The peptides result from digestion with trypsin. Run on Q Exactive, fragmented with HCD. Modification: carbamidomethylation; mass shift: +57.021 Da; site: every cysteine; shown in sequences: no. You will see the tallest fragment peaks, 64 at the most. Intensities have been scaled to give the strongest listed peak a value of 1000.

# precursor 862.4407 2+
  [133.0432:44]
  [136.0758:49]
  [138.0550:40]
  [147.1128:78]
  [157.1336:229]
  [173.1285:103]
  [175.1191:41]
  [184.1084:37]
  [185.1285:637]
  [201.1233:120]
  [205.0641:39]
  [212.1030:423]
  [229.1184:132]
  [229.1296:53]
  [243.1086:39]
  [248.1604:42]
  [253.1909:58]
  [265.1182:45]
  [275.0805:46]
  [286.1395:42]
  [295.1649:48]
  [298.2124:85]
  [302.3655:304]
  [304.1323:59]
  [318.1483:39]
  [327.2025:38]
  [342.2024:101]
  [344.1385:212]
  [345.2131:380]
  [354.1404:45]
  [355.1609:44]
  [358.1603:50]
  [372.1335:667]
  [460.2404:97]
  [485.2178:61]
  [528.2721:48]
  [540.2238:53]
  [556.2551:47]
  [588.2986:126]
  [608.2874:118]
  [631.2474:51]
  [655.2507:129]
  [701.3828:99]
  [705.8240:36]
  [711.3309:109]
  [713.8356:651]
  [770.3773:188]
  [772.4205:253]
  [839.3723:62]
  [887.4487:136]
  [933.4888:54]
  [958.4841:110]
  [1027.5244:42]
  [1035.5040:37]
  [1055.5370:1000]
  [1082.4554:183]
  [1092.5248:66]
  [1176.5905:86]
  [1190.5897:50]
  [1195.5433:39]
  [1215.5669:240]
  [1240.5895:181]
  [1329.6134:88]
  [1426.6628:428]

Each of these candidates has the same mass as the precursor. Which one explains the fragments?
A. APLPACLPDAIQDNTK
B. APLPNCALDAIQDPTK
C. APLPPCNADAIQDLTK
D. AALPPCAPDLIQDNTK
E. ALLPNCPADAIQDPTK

ALLPNCPADAIQDPTK, listed as E. Per candidate, the matched b and y ions number 2 for A, 8 for B, 2 for C, 2 for D and 19 for E.

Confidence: near certain, 99%
Peak labels:
1055.54	y10
372.13	int PNC
713.84	y13++
185.13	b2
1426.66	y13
212.10	int PN
345.21	y3
772.42	y7
1215.57	y11
157.13	a2
770.38	y14++
887.45	y8
655.25	int PNCPAD
588.30	y5
608.29	y11++
958.48	y9
701.38	y6
460.24	y4
1329.61	y12
298.21	b3
147.11	y1
485.22	int LPNC
540.22	int PNCPA
528.27	y10++
275.08	int NC
355.16	int PADA
133.04	Imm-C(cam)
248.16	y2
327.20	y3-H2O
184.11	int PN-CO